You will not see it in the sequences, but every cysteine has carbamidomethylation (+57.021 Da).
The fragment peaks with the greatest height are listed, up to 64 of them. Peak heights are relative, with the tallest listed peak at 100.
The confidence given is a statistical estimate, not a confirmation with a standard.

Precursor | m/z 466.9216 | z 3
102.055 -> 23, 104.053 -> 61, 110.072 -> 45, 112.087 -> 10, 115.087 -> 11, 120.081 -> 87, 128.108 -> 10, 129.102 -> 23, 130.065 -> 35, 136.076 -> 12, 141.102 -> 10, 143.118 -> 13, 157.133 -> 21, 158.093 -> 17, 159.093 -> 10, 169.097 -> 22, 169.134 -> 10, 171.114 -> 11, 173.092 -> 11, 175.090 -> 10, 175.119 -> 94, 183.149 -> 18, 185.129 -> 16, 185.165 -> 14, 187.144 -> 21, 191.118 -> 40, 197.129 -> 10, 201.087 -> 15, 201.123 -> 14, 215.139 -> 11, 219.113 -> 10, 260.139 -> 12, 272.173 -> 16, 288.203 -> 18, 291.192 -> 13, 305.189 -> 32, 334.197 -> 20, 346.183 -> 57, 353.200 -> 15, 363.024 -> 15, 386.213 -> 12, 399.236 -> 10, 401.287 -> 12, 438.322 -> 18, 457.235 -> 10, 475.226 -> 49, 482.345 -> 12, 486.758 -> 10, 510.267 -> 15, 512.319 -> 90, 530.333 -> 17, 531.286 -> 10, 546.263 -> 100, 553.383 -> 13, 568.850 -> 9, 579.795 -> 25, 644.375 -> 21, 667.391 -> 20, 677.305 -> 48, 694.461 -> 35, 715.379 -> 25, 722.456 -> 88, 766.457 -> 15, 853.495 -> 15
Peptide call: ERLLPLMAEGNR 0.99
Precursor error: -1.4 ppm | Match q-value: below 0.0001 | From protein: NADH dehydrogenase/NAD(P)H nitroreductase (FRAAL5471, Q0REK4) | Position in protein: 75-86 | Protein's organism: Frankia alni | Measured neutral mass: 1397.743 Da
Peak assignments:
102.055 -> 23 = a(1), 104.053 -> 61 = immonium M, 110.072 -> 45 = unknown, 112.087 -> 10 = immonium R-NH3, 115.087 -> 11 = unknown, 120.081 -> 87 = unknown, 128.108 -> 10 = unknown, 129.102 -> 23 = unknown, 130.065 -> 35 = unknown, 136.076 -> 12 = unknown, 141.102 -> 10 = unknown, 143.118 -> 13 = unknown, 157.133 -> 21 = unknown, 158.093 -> 17 = y(1)-NH3, 159.093 -> 10 = unknown, 169.097 -> 22 = unknown, 169.134 -> 10 = unknown, 171.114 -> 11 = unknown, 173.092 -> 11 = internal AE-CO, 175.090 -> 10 = unknown, 175.119 -> 94 = y(1), 183.149 -> 18 = unknown, 185.129 -> 16 = unknown, 185.165 -> 14 = unknown, 187.144 -> 21 = unknown, 191.118 -> 40 = b(3)-H2O++, 197.129 -> 10 = unknown, 201.087 -> 15 = internal AE, 201.123 -> 14 = unknown, 215.139 -> 11 = unknown, 219.113 -> 10 = unknown, 260.139 -> 12 = unknown, 272.173 -> 16 = unknown, 288.203 -> 18 = unknown, 291.192 -> 13 = unknown, 305.189 -> 32 = b(5)++, 334.197 -> 20 = unknown, 346.183 -> 57 = y(3), 353.200 -> 15 = unknown, 363.024 -> 15 = unknown, 386.213 -> 12 = unknown, 399.236 -> 10 = b(3), 401.287 -> 12 = unknown, 438.322 -> 18 = unknown, 457.235 -> 10 = unknown, 475.226 -> 49 = y(4), 482.345 -> 12 = unknown, 486.758 -> 10 = unknown, 510.267 -> 15 = unknown, 512.319 -> 90 = b(4), 530.333 -> 17 = unknown, 531.286 -> 10 = unknown, 546.263 -> 100 = y(5), 553.383 -> 13 = unknown, 568.850 -> 9 = unknown, 579.795 -> 25 = unknown, 644.375 -> 21 = unknown, 667.391 -> 20 = unknown, 677.305 -> 48 = y(6), 694.461 -> 35 = a(6), 715.379 -> 25 = unknown, 722.456 -> 88 = b(6), 766.457 -> 15 = unknown, 853.495 -> 15 = b(7)

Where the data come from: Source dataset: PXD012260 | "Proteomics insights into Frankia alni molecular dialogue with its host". Origin (species): Frankia alni ACN14a. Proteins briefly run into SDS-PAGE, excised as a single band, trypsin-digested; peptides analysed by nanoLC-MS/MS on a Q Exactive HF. Experimental condition: strain: ACN14a. Protease: trypsin.